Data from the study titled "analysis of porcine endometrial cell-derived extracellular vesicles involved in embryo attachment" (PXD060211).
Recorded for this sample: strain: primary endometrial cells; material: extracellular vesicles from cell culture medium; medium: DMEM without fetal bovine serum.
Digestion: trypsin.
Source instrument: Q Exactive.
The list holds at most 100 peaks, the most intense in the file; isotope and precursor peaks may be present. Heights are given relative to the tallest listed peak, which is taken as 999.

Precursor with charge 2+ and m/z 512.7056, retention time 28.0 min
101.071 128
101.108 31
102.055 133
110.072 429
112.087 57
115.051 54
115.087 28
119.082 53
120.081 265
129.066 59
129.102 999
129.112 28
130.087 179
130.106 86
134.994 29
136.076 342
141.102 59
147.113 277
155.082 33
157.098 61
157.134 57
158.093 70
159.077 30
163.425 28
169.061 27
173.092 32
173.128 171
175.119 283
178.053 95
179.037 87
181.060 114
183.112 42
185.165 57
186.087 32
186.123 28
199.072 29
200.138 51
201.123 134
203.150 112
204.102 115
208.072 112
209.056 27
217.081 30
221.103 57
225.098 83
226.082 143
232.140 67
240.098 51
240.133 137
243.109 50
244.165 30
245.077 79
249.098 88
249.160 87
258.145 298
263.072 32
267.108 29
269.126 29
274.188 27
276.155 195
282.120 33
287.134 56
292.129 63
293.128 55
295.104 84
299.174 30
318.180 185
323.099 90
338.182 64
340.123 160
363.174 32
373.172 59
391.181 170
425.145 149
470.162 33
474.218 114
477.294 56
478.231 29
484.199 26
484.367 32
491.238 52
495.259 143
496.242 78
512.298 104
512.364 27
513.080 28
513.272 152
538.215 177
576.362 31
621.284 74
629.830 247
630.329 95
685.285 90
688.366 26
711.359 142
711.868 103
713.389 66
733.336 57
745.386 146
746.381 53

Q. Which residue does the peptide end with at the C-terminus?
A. Lysine, K.

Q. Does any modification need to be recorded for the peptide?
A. Yes, it carries cyclisation to pyroglutamate on the N-terminus and oxidation on M5.

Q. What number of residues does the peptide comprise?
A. Its length is 8 residues.

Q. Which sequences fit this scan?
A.
* (pyro)-QNNFM(ox)DEK, 99%

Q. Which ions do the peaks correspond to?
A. 101.071: imm(Q), 101.108: imm(K), 102.055: imm(E), 120.081: imm(F), 129.102: y1-H2O, 130.087: y1-NH3, 130.106: y1-H2O iso1, 147.113: y1, 208.072: b2-H2O, 209.056: b2-NH3, 226.082: b2, 258.145: y2-H2O, 276.155: y2, 323.099: b3-NH3, 340.123: b3, 373.172: y3-H2O, 391.181: y3, 470.162: b4-NH3, 474.218: y4-CH4SO, 538.215: y4, 621.284: y5-CH4SO, 685.285: y5

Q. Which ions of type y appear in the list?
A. y1, y2, y3, y4 and y5.

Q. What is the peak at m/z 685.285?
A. That's y5 at m/z 685.285, in other words the last 5 residues (FMDEK), charge 1+.

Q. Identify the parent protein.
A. Uterine plasmin/trypsin inhibitor (Q29100), residues 75 to 82; number of other genes with the same peptide: 2.

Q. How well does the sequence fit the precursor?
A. Calculated m/z: 512.7057; error: -0.1 ppm.